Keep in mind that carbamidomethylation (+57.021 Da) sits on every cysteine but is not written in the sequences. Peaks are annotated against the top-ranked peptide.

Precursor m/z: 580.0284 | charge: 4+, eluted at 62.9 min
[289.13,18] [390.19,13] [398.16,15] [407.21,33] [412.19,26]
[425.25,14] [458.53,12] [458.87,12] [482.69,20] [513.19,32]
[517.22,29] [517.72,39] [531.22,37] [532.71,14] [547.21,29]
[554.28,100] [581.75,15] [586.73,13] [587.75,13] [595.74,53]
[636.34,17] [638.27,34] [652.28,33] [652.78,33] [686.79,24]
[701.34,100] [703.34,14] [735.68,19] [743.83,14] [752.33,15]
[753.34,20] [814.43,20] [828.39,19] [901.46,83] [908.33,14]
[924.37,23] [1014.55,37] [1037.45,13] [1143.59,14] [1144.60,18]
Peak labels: y3 +TMR (407.21), y4 +F (554.28), y5 +F (701.34), y6 +L (814.43), y7 +S (901.46), y8 +I (1014.55), y9 +E (1143.59), y14(2+) (828.39), b10 (1037.45), b11(2+) +H (587.75), b12(2+) +E (652.28), b14(2+) +IS (752.33), y2-NH3 (289.13), y3-NH3 (390.19), b14-NH3(2+) (743.83), PNAE internal (412.19), b12(2+) 13C (652.78), y9 13C (1144.60)
Interpretation: LPNAEHSCAGHEISLFFTMR
Confidence: tentative
Next best: LPNAEHSCAGHEISIFFTMR, tentative
Mass alone cannot separate the I and L versions.

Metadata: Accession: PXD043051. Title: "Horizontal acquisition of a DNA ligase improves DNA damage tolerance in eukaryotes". The material is from Adineta vaga. Sample details: material: whole animal soluble protein extract. Digest: trypsin. The spectra were recorded on timsTOF Pro.